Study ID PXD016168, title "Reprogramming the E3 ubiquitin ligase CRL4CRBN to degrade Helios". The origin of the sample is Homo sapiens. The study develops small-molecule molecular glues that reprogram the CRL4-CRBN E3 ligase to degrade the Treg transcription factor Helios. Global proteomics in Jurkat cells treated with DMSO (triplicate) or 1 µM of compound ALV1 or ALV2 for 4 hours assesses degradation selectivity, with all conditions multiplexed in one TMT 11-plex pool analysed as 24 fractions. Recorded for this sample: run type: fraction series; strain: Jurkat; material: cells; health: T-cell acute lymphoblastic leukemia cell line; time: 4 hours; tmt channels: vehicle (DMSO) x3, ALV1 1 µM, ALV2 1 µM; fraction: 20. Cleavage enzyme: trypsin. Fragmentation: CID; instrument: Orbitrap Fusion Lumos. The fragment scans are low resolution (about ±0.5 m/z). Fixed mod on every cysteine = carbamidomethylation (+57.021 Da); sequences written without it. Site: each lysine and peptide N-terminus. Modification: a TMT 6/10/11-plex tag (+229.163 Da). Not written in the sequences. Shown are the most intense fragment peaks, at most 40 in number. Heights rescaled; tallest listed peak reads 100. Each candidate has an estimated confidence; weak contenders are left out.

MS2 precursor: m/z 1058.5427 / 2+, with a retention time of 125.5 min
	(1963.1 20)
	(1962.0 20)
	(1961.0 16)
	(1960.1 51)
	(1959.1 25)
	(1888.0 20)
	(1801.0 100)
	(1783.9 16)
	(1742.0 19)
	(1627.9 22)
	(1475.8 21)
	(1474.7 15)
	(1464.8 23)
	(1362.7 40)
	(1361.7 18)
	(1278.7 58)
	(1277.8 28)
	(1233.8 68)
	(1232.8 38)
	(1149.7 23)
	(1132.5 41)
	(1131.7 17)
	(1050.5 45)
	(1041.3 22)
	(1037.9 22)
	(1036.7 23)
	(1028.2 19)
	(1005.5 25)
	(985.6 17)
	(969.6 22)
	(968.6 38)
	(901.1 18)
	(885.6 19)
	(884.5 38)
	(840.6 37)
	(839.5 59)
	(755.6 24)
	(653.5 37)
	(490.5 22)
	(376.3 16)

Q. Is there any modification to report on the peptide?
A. No, none to report.

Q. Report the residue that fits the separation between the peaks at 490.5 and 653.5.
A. That is a gap of 163.0, so it matches tyrosine (Y) (residue mass 163.1).

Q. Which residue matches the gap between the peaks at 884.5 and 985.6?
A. The distance between the peaks is 101.1, which fits the residue mass of threonine (T), 101.0.

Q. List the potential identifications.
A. {"SPNNLETYEWYNK": "99%"}

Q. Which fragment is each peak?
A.
m/z 376.3: y(1)
m/z 490.5: y(2)
m/z 653.5: y(3)
m/z 839.5: y(4)
m/z 968.6: y(5)
m/z 1131.7: y(6)
m/z 1232.8: y(7)
m/z 1361.7: y(8)
m/z 1474.7: y(9)
m/z 755.6: b(5)
m/z 884.5: b(6)
m/z 985.6: b(7)
m/z 1277.8: b(9)
m/z 840.6: y(4) isotope
m/z 885.6: b(6) isotope
m/z 969.6: y(5) isotope

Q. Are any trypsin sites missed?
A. It has none.

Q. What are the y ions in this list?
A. y1, y2, y3, y4, y5, y6, y7, y8 and y9.

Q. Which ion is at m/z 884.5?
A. m/z 884.5 corresponds to b(6), i.e. the first 6 residues (SPNNLE), charge 1+.

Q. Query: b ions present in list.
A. b5, b6, b7 and b9.